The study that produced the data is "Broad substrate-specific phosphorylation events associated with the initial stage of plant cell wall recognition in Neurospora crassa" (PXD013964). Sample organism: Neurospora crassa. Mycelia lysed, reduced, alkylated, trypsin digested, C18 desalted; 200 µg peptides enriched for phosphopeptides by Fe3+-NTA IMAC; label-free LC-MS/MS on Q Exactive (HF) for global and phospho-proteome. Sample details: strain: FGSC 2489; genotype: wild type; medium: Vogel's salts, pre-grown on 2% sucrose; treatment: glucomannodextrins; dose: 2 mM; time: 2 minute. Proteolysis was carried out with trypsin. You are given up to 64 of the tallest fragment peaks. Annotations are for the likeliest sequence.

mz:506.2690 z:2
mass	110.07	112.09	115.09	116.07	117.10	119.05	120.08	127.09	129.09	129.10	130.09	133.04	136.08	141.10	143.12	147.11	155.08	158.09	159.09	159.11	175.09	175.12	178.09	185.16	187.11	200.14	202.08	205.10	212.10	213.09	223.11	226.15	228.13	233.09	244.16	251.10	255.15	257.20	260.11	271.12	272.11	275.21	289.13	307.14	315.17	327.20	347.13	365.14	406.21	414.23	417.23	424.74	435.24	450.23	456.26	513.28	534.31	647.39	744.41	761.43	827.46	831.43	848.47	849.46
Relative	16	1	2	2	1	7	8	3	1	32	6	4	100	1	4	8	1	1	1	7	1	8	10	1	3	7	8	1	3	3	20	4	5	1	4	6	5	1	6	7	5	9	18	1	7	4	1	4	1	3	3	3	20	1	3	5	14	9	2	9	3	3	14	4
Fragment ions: y1 at 147.11, y2 at 275.21, y3 at 435.24, y4 at 534.31, y5 at 647.39, y6 at 761.43, y7 at 848.47, y7++ at 424.74, b2 at 251.10, b3 at 365.14, y1-H2O at 129.10, y1-NH3 at 130.09, y2-H2O at 257.20, y3-H2O at 417.23, y6-NH3 at 744.41, y7-NH3 at 831.43, b2-H2O at 233.09, b3-H2O at 347.13, a2 at 223.11, internal NL-CO at 200.14, internal SN at 202.08, internal NL at 228.13, internal VC[+57.0215] at 260.11, internal C[+57.0215]K at 289.13, internal SNL at 315.17, internal NLV at 327.20, internal SNLV at 414.23, immonium C(cam) at 133.04, immonium Y at 136.08
Shortlist:
1) YSNLVC[+57.0215]KK | almost certain, 99%
Modifications: carbamidomethylation on C6; Precursor error: +1.5 ppm; Share of listed intensity explained: 71%; Backbone bonds with an ion: 7 of 7; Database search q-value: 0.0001; Neutral mass: 1010.523 Da; Order not shown by the fragments: none